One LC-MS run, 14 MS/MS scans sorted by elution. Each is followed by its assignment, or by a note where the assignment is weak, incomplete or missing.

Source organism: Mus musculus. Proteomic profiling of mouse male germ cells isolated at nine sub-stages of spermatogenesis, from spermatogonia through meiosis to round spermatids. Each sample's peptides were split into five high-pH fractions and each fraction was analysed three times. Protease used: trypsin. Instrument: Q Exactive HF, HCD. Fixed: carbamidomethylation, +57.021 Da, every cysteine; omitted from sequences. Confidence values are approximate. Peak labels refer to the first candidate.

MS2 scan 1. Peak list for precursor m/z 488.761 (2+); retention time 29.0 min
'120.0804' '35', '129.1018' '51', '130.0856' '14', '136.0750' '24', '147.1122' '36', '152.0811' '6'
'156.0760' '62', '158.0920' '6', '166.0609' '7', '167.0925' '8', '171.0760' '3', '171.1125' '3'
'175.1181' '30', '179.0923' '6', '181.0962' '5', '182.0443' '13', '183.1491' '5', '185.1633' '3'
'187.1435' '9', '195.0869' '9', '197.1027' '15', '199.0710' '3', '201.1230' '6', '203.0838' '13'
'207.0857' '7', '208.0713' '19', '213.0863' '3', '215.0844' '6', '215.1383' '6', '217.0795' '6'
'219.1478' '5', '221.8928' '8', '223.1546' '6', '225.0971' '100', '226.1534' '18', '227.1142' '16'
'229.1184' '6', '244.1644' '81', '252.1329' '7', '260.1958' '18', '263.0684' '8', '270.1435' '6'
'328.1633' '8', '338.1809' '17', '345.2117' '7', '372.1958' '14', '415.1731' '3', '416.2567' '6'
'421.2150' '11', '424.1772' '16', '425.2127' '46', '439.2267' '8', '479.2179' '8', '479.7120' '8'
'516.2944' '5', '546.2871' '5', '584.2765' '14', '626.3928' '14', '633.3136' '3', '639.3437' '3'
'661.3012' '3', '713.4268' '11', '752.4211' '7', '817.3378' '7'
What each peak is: 156.0760 -> y1; 227.1142 -> y2; 328.1633 -> y3; 425.2127 -> y4; 639.3437 -> y6; 752.4211 -> y7; 225.0971 -> b2; 338.1809 -> b3; 439.2267 -> b4; 207.0857 -> b2-H2O; 421.2150 -> b4-H2O; 197.1027 -> a2; 252.1329 -> int(PTA-H2O); 270.1435 -> int(PTA)
Potential peptides:
#1 SHITIPTAH (prob. 0.99)

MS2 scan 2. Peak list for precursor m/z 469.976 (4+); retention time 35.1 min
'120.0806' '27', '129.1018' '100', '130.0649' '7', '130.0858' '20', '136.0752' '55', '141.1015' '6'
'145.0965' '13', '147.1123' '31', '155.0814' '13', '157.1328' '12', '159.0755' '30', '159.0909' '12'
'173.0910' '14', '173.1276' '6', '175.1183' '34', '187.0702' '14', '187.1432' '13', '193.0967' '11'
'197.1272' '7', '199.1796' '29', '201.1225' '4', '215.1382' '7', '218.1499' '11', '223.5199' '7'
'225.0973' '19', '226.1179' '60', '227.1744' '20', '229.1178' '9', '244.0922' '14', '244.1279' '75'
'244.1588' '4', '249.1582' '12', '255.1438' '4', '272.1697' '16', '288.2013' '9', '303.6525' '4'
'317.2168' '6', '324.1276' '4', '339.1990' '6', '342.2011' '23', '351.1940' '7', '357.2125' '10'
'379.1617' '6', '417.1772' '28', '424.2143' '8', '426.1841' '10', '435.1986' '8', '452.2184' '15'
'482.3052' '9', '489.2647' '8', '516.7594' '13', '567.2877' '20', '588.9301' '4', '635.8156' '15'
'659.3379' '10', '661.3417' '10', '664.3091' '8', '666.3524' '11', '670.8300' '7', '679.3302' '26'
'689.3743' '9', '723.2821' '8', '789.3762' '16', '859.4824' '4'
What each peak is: 175.1183 -> y1; 272.1697 -> y2; 351.1940 -> y5++; 516.7594 -> y8++; 567.2877 -> y9++; 635.8156 -> y10++; 424.2143 -> y10+++; 679.3302 -> y11++; 789.3762 -> y13++; 229.1178 -> b2; 255.1438 -> y2-NH3; 201.1225 -> a2; 244.0922 -> int(N(deam)AG); 379.1617 -> int(AGYS); 417.1772 -> int(TEW); 136.0752 -> immonium Y; 159.0909 -> immonium W
Potential peptides:
#1 LN(deam)AGYSHTTTEWSRPR (prob. 0.98)

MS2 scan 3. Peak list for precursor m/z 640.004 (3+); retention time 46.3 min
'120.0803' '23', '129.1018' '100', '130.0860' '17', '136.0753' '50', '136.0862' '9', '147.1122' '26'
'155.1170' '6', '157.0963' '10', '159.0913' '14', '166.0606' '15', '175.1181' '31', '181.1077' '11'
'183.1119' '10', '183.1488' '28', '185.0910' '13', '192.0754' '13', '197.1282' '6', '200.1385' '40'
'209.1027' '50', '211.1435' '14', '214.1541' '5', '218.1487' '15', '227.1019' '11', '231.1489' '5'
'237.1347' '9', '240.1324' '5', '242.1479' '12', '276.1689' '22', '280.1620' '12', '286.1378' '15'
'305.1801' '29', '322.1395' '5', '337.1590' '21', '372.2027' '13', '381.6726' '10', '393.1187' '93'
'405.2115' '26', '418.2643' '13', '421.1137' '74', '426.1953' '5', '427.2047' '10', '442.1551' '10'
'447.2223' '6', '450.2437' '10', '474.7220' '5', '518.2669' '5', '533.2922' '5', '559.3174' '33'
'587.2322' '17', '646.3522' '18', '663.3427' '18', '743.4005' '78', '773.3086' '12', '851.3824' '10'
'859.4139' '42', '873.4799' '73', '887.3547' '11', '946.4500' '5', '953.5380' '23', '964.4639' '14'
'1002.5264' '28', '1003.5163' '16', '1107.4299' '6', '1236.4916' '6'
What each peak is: 175.1181 -> y1; 276.1689 -> y2; 559.3174 -> y5; 280.1620 -> y5++; 646.3522 -> y6; 743.4005 -> y7; 372.2027 -> y7++; 953.5380 -> y9; 211.1435 -> b2; 447.2223 -> b8++; 964.4639 -> b9; 946.4500 -> b9-H2O; 183.1488 -> a2
Potential peptides:
#1 LPETVEHSAPLPSPVSTR as its M+1 isotope (prob. 0.90)

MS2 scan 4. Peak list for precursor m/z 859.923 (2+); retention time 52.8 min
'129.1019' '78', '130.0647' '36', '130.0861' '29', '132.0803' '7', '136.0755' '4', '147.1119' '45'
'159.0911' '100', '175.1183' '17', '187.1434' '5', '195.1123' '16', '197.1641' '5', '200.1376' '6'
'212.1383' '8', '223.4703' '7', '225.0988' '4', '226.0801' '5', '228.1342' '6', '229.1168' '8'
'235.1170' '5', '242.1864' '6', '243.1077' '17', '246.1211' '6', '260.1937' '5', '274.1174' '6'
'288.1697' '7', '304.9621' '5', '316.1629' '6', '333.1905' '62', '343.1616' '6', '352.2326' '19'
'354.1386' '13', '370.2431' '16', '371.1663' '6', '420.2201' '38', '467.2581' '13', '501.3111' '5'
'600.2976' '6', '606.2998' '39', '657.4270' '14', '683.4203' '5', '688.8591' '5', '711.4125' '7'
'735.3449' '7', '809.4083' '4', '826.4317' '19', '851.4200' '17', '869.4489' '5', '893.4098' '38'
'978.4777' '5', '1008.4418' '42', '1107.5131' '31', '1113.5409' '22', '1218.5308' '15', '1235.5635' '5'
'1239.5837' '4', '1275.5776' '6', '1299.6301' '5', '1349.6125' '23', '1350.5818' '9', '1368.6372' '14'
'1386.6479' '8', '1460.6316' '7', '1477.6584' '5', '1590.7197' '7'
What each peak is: 147.1119 -> y1; 333.1905 -> y2; 420.2201 -> y3; 606.2998 -> y4; 735.3449 -> y5; 893.4098 -> y7; 1008.4418 -> y8; 1107.5131 -> y9; 1235.5635 -> y10; 1349.6125 -> y11; 1477.6584 -> y12; 242.1864 -> b2; 370.2431 -> b3; 711.4125 -> b6; 826.4317 -> b7; 1113.5409 -> b10; 1299.6301 -> b11; 1386.6479 -> b12; 129.1019 -> y1-H2O; 130.0861 -> y1-NH3; 316.1629 -> y2-NH3; 1218.5308 -> y10-NH3; 1460.6316 -> y12-NH3; 352.2326 -> b3-H2O; 467.2581 -> b4-NH3; 809.4083 -> b7-NH3; 1368.6372 -> b12-H2O; 683.4203 -> a6; 851.4200 -> parent-NH3++; 200.1376 -> int(QV-CO); 228.1342 -> int(QV); 243.1077 -> int(QN); 246.1211 -> int(WS-CO); 274.1174 -> int(WS); 343.1616 -> int(QVN(deam)); 371.1663 -> int(QNQ); 159.0911 -> immonium W
Potential peptides:
#1 KLQNQVN(deam)GTEWSWK (prob. 0.99)

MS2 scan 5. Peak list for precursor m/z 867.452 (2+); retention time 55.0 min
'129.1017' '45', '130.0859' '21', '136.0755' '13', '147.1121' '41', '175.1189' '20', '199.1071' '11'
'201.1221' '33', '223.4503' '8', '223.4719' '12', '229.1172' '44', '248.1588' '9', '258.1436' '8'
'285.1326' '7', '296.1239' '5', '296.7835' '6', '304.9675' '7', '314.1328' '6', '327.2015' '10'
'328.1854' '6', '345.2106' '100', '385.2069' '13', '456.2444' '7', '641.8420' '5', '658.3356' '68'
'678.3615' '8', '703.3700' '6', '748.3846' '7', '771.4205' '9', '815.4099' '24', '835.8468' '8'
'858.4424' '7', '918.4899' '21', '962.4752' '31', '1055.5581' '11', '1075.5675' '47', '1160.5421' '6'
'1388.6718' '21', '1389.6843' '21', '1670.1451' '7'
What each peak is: 147.1121 -> y1; 248.1588 -> y2; 345.2106 -> y3; 658.3356 -> y6; 771.4205 -> y7; 918.4899 -> y8; 1055.5581 -> y9; 703.3700 -> y13++; 229.1172 -> b2; 328.1854 -> b3; 385.2069 -> b4; 678.3615 -> b7; 815.4099 -> b8; 962.4752 -> b9; 1075.5675 -> b10; 1388.6718 -> b13; 129.1017 -> y1-H2O; 130.0859 -> y1-NH3; 327.2015 -> y3-H2O; 456.2444 -> y4-H2O; 201.1221 -> a2; 858.4424 -> parent-NH3++; 199.1071 -> int(PT); 285.1326 -> int(HF); 296.1239 -> int(PSE-H2O); 314.1328 -> int(PSE); 1389.6843 -> b13 M+1
Potential peptides:
#1 DLVGVGHHFLPSEPTK as its M+1 isotope (prob. 0.99)

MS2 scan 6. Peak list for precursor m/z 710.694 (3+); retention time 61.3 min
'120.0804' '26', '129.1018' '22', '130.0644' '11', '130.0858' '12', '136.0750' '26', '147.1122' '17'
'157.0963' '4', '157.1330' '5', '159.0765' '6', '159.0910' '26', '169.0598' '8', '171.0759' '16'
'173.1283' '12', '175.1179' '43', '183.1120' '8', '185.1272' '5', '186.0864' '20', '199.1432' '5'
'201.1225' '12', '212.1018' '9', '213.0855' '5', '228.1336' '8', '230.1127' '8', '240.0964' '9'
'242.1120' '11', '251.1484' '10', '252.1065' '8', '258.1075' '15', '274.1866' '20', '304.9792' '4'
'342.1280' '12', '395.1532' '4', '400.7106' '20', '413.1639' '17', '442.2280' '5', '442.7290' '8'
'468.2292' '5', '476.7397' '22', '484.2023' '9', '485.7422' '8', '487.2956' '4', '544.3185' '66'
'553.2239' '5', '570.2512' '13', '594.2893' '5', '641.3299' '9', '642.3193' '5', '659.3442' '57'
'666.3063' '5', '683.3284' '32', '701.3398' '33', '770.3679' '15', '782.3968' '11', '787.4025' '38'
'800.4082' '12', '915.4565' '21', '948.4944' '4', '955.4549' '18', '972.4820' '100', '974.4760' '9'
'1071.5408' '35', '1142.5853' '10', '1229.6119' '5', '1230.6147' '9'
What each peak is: 175.1179 -> y1; 274.1866 -> y2; 487.2956 -> y4; 544.3185 -> y5; 659.3442 -> y6; 787.4025 -> y7; 915.4565 -> y8; 972.4820 -> y9; 1071.5408 -> y10; 1142.5853 -> y11; 1229.6119 -> y12; 258.1075 -> b2; 701.3398 -> b7; 800.4082 -> b8; 642.3193 -> y6-NH3; 770.3679 -> y7-NH3; 955.4549 -> y9-NH3; 240.0964 -> b2-H2O; 342.1280 -> b3-NH3; 413.1639 -> b4-NH3; 484.2023 -> b5-NH3; 570.2512 -> b6-H2O; 683.3284 -> b7-H2O; 782.3968 -> b8-H2O; 230.1127 -> a2; 129.1018 -> int(VG-CO); 157.0963 -> int(VG); 159.0765 -> int(AS); 173.1283 -> int(SL-CO); 183.1120 -> int(SL-H2O); 186.0864 -> int(GQ); 199.1432 -> int(VV); 201.1225 -> int(SL); 228.1336 -> int(AVG)
Potential peptides:
#1 QETAASLVTSAVGQQN(deam)GNVVR (prob. 0.99)

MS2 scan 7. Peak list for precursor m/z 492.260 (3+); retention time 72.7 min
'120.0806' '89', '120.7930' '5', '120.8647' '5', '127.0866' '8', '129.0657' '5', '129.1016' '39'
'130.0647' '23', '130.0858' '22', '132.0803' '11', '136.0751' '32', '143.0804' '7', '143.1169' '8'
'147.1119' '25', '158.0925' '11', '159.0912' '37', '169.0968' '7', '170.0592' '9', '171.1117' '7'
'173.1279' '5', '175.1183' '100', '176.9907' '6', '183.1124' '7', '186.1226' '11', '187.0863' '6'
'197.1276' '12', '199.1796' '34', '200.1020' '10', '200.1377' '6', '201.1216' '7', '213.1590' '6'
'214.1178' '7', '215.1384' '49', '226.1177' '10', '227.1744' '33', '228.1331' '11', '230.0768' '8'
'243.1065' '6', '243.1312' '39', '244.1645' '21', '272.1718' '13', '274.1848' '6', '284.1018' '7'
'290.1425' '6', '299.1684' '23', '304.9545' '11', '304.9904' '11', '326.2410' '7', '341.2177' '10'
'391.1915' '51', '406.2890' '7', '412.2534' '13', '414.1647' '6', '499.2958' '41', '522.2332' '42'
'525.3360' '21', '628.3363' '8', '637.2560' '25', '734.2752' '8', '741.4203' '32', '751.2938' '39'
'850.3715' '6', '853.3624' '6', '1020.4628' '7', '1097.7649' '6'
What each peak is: 175.1183 -> y1; 290.1425 -> y2; 391.1915 -> y3; 522.2332 -> y4; 637.2560 -> y5; 751.2938 -> y6; 850.3715 -> y7; 1020.4628 -> y9; 227.1744 -> b2; 326.2410 -> b3; 525.3360 -> b5; 158.0925 -> y1-NH3; 734.2752 -> y6-NH3; 199.1796 -> a2; 299.1684 -> int(VQA); 341.2177 -> int(LVQ); 412.2534 -> int(LVQA)
Potential peptides:
#1 ILVQAVVNDMTDR as its M+1 isotope (prob. 0.99)

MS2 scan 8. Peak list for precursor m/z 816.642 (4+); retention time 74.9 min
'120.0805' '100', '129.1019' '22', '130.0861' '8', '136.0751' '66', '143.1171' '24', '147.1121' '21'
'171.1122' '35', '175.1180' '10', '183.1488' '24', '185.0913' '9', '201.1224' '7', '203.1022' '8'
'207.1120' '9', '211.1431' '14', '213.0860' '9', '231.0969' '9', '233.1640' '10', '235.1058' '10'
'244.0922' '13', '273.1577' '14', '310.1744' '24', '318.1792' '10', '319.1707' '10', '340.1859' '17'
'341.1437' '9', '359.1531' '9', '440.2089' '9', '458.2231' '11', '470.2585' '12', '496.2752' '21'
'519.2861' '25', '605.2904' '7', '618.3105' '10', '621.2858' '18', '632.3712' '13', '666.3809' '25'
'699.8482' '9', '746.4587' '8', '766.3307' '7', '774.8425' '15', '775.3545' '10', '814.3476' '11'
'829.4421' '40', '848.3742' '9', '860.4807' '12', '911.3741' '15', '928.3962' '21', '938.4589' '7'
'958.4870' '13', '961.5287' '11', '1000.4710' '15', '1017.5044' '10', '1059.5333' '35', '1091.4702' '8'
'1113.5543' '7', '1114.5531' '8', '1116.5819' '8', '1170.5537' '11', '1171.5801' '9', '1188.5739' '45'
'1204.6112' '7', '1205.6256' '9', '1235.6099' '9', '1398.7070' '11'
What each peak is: 147.1121 -> y1; 310.1744 -> y2; 496.2752 -> y4; 666.3809 -> y6; 829.4421 -> y7; 958.4870 -> y8; 1059.5333 -> y9; 1188.5739 -> y10; 1398.7070 -> y12; 171.1122 -> b2; 318.1792 -> b3; 938.4589 -> b9; 129.1019 -> y1-H2O; 130.0861 -> y1-NH3; 1170.5537 -> y10-H2O; 1017.5044 -> b10-H2O; 143.1171 -> a2; 183.1488 -> int(PL-CO); 185.0913 -> int(PS); 201.1224 -> int(LS); 203.1022 -> int(ET-CO); 211.1431 -> int(PL); 213.0860 -> int(ET-H2O); 231.0969 -> int(ET); 244.0922 -> int(EN); 340.1859 -> int(PLE); 359.1531 -> int(PSSS); 458.2231 -> int(PSSSV); 621.2858 -> int(PSSSVY); 120.0805 -> immonium F; 136.0751 -> immonium Y
Potential peptides:
#1 VAFPSSSVYPTKDEENNPLETEYGLSVYK (prob. 0.90)

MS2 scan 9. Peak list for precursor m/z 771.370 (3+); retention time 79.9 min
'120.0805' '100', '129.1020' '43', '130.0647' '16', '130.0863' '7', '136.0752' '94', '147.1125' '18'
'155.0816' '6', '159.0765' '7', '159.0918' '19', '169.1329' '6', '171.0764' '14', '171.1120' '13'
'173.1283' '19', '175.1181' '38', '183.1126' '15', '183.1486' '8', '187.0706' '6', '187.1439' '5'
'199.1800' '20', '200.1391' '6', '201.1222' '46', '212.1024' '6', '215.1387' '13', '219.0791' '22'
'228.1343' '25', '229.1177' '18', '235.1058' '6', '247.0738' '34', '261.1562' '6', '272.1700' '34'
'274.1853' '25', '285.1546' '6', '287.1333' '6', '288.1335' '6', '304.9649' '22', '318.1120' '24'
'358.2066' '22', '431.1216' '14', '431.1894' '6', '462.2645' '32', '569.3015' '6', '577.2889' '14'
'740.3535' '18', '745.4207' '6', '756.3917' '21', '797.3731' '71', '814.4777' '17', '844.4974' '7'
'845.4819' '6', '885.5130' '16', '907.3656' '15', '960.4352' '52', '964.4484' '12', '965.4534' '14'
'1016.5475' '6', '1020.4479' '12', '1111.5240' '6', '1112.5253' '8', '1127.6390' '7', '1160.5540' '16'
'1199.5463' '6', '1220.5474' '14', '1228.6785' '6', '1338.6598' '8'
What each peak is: 175.1181 -> y1; 274.1853 -> y2; 462.2645 -> y4; 577.2889 -> y5; 740.3535 -> y6; 797.3731 -> y7; 960.4352 -> y8; 1160.5540 -> y10; 187.0706 -> b2; 358.2066 -> y3-NH3; 431.1216 -> b4-H2O; 907.3656 -> b8-H2O; 1020.4479 -> b9-H2O; 1220.5474 -> b11-H2O; 159.0765 -> a2; 136.0752 -> immonium Y
Potential peptides:
#1 EGDM(ox)PIHELLSLYGYDSTVR as its M+1 isotope (prob. 0.90)

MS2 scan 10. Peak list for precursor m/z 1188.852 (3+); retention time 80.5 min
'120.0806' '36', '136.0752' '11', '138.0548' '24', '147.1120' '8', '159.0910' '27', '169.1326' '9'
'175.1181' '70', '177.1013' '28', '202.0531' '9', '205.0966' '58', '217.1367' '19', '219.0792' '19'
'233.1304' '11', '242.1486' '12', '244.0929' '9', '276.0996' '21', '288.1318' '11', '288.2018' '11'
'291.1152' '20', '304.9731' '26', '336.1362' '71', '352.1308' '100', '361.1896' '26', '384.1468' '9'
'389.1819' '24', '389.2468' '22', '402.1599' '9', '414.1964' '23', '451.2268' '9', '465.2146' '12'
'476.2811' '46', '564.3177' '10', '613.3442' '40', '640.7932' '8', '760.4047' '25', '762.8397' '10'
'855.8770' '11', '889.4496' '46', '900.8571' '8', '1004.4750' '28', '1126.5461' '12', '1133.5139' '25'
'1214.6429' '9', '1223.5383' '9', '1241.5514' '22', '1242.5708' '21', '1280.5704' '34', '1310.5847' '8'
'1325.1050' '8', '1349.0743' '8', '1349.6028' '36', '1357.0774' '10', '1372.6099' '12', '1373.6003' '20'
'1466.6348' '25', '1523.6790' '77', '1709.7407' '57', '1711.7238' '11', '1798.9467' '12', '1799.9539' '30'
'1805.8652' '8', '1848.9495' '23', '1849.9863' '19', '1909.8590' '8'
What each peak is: 175.1181 -> y1; 288.2018 -> y2; 389.2468 -> y3; 476.2811 -> y4; 613.3442 -> y5; 760.4047 -> y6; 889.4496 -> y7; 1004.4750 -> y8; 1133.5139 -> y9; 1280.5704 -> y10; 640.7932 -> y10++; 1466.6348 -> y12; 1523.6790 -> y13; 1709.7407 -> y14; 1909.8590 -> y16; 1349.0743 -> y25++; 205.0966 -> b2; 352.1308 -> b3; 465.2146 -> b4; 288.1318 -> b3-CH4SO; 177.1013 -> a2; 242.1486 -> int(IQ); 244.0929 -> int(GGE); 389.1819 -> int(M(ox)IQ); 402.1599 -> int(QTGD); 414.1964 -> int(PTGTG); 120.0806 -> immonium F; 159.0910 -> immonium W
Potential peptides:
#1 GFM(ox)IQTGDPTGTGMGGESIWGGEFEDEFHSTLR as its M+2 isotope (prob. 0.70)
#2 GFMIQTGDPTGTGM(ox)GGESIWGGEFEDEFHSTLR as its M+2 isotope (prob. 0.25)
Localization is not certain.

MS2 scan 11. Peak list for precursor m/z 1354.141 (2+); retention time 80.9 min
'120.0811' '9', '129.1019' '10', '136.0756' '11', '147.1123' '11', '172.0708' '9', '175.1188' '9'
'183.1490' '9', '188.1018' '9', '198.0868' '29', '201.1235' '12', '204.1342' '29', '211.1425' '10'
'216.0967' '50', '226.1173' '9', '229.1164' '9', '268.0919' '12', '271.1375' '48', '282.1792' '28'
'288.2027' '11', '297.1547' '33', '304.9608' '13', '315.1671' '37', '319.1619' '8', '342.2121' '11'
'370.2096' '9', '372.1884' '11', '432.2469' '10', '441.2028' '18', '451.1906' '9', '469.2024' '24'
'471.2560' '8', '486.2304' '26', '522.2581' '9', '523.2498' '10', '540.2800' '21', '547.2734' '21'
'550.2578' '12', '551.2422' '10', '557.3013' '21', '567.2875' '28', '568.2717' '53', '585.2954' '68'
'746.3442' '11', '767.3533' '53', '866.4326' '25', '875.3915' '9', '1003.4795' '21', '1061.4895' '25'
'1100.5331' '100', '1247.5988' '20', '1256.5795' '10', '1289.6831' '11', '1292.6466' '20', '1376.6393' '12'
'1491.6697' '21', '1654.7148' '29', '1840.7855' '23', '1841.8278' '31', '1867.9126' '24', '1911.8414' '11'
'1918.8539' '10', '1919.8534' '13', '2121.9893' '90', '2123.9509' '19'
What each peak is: 147.1123 -> y1; 204.1342 -> y2; 319.1619 -> y3; 432.2469 -> y4; 547.2734 -> y5; 767.3533 -> y7; 866.4326 -> y8; 1003.4795 -> y9; 1100.5331 -> y10; 1247.5988 -> y11; 1376.6393 -> y12; 1491.6697 -> y13; 746.3442 -> y13++; 1654.7148 -> y14; 1840.7855 -> y15; 1911.8414 -> y16; 2121.9893 -> y18; 1061.4895 -> y18++; 216.0967 -> b2; 315.1671 -> b3; 372.1884 -> b4; 486.2304 -> b5; 585.2954 -> b6; 129.1019 -> y1-H2O; 198.0868 -> b2-H2O; 297.1547 -> b3-H2O; 469.2024 -> b5-NH3; 567.2875 -> b6-H2O; 568.2717 -> b6-NH3; 188.1018 -> a2; 557.3013 -> a6; 172.0708 -> int(GN); 183.1490 -> int(PL-CO); 201.1235 -> int(TV); 211.1425 -> int(PL); 229.1164 -> int(DL); 271.1375 -> int(VGN); 282.1792 -> int(PLA); 370.2096 -> int(VGNV); 120.0811 -> immonium F; 136.0756 -> immonium Y
Potential peptides:
#1 NTVGNVPLAWYDEFPHVGYDLDGK as its M+1 isotope (prob. 0.99)

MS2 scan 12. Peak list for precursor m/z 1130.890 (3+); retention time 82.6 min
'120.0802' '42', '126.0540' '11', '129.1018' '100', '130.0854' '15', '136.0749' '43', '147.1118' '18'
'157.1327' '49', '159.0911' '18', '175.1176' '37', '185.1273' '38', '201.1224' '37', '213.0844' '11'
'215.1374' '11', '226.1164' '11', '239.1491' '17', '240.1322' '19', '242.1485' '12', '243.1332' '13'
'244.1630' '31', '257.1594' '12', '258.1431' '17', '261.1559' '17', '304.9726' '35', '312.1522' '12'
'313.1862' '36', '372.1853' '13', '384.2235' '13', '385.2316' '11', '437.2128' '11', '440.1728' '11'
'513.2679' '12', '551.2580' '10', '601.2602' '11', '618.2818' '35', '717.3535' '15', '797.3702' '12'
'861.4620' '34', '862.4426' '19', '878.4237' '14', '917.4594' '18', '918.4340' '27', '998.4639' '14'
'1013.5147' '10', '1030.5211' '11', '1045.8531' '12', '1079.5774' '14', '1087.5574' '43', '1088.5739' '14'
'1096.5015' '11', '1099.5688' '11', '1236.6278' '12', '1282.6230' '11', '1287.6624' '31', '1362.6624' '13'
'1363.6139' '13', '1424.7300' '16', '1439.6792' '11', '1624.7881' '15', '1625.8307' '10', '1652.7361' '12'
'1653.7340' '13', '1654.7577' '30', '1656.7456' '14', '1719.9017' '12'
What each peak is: 147.1118 -> y1; 261.1559 -> y2; 618.2818 -> y5; 717.3535 -> y6; 917.4594 -> y8; 1087.5574 -> y10; 1424.7300 -> y13; 185.1273 -> b2; 313.1862 -> b3; 384.2235 -> b4; 513.2679 -> b5; 1652.7361 -> b15; 129.1018 -> y1-H2O; 130.0854 -> y1-NH3; 372.1853 -> y3-H2O; 601.2602 -> y5-NH3; 1013.5147 -> y9-NH3; 157.1327 -> a2; 240.1322 -> int(SLG-H2O); 258.1431 -> int(SLG); 437.2128 -> int(HEVA); 1653.7340 -> b15 M+1
Potential peptides:
#1 ALQAEEMEQADHEVALSLHSLGLSLVNNENK as its M+1 isotope (prob. 0.90)

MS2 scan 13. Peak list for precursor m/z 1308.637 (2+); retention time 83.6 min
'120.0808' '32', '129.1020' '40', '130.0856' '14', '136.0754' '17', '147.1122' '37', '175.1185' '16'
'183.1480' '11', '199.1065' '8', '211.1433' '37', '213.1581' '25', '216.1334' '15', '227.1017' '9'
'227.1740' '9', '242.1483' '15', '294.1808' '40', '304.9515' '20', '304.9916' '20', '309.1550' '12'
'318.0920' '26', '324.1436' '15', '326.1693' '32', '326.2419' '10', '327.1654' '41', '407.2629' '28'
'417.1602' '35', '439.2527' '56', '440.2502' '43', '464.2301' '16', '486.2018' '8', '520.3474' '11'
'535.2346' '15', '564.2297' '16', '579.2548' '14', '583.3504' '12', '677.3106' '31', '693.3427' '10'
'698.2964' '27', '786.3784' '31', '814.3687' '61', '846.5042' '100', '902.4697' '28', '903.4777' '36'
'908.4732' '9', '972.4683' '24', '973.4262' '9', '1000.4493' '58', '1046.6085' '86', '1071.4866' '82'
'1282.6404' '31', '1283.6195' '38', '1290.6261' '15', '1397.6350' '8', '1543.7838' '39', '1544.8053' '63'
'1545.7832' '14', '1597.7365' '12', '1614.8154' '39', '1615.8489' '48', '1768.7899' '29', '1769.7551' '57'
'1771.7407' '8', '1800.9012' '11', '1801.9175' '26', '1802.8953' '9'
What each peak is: 147.1122 -> y1; 294.1808 -> y2; 407.2629 -> y3; 520.3474 -> y4; 846.5042 -> y7; 1543.7838 -> y14; 1800.9012 -> y16; 318.0920 -> b3; 417.1602 -> b4; 564.2297 -> b5; 677.3106 -> b6; 814.3687 -> b7; 1000.4493 -> b8; 1071.4866 -> b9; 1768.7899 -> b16; 129.1020 -> y1-H2O; 130.0856 -> y1-NH3; 786.3784 -> a7; 309.1550 -> int(PTQ-H2O); 326.1693 -> int(PVE); 327.1654 -> int(PTQ); 440.2502 -> int(PTQI); 120.0808 -> immonium F; 1801.9175 -> y16 M+1
Potential peptides:
#1 DSDVFLHWAPVEEAGDPTQILFK as its M+2 isotope (prob. 0.99)

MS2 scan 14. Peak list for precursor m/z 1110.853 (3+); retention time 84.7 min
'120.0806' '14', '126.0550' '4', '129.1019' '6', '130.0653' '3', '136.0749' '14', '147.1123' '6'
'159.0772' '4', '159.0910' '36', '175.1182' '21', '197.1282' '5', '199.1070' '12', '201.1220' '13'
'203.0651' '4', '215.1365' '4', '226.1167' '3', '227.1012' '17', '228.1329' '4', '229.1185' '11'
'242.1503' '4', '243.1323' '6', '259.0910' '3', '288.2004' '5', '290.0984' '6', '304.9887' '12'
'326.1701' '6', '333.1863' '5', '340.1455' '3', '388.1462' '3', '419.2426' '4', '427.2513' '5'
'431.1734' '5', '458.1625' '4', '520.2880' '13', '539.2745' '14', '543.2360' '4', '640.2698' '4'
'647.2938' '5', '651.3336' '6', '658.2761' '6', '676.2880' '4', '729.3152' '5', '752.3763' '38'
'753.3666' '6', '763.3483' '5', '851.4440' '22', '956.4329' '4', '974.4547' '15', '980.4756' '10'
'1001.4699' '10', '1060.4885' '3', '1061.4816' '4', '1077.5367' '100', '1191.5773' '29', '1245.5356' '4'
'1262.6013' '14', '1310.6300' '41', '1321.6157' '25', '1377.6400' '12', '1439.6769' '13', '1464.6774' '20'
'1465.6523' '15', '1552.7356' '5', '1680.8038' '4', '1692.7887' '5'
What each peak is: 175.1182 -> y1; 288.2004 -> y2; 419.2426 -> y3; 520.2880 -> y4; 651.3336 -> y5; 326.1701 -> y5++; 752.3763 -> y6; 851.4440 -> y7; 980.4756 -> y8; 1077.5367 -> y9; 539.2745 -> y9++; 1191.5773 -> y10; 1262.6013 -> y11; 1377.6400 -> y12; 1464.6774 -> y13; 1692.7887 -> y15; 203.0651 -> b2; 290.0984 -> b3; 199.1070 -> int(PE-CO); 201.1220 -> int(SL); 215.1365 -> int(EI-CO); 227.1012 -> int(PE); 228.1329 -> int(NL); 229.1185 -> int(ID); 243.1323 -> int(EI); 259.0910 -> int(EE); 388.1462 -> int(SDAN); 431.1734 -> int(DLSD); 159.0910 -> immonium W
Potential peptides:
#1 SDSW(ox)SLANLSSTEEIDLSDANPEVTMTMLR as its M+2 isotope (prob. 0.90)